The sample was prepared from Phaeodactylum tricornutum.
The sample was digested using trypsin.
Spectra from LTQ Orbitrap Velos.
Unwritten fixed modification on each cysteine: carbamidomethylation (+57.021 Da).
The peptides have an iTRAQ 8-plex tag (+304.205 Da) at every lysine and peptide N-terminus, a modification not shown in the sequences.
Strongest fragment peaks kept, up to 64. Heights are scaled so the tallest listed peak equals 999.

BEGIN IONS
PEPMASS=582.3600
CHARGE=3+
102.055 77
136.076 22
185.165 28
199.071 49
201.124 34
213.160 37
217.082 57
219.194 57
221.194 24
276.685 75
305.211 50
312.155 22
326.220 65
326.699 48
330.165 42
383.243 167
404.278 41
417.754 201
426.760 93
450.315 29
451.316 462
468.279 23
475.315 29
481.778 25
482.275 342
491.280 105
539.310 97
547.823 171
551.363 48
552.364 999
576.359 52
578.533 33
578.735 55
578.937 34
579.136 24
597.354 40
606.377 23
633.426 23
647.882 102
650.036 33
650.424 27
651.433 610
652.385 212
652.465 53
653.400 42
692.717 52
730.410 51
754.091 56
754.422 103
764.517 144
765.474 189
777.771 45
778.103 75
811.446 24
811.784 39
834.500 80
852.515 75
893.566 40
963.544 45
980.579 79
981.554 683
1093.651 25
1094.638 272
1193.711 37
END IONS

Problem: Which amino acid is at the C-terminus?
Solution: Lysine, K.

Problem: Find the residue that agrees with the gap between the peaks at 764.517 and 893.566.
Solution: Delta = 129.049; match: glutamate (E) (residue mass 129.043).

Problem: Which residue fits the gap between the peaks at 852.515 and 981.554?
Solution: It works out to 129.039, which fits glutamate (E) (residue mass 129.043).

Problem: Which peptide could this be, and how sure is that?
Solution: SFILSEIVTK
How sure: 0.99

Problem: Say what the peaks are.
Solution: 102.055: imm E, 185.165: IV-CO internal, 199.071: SE-H2O internal, 201.124: LS internal, 213.160: IV internal, 217.082: SE internal, 276.685: y2++, 305.211: cleaved tag, 312.155: LSE-H2O internal, 326.220: y3++, 330.165: LSE internal, 451.316: y1, 539.310: b2, 552.364: y2, 576.359: prec-H2O+++, 633.426: y3-H2O, 651.433: y3, 652.385: b3, 764.517: y4, 765.474: b4, 834.500: b5-H2O, 852.515: b5, 893.566: y5, 963.544: b6-H2O, 980.579: y6, 981.554: b6, 1094.638: b7, 1193.711: b8

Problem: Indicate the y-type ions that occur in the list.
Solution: y1, y2, y3, y4, y5 and y6.

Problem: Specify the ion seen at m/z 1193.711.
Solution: Ion: b8. m/z: 1193.711. Corresponds to the first 8 residues (SFILSEIV), charge 1+.

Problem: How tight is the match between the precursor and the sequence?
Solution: m/z (calc) = 582.3605; error = -0.8 ppm.

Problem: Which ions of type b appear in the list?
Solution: b2, b3, b4, b5, b6, b7 and b8.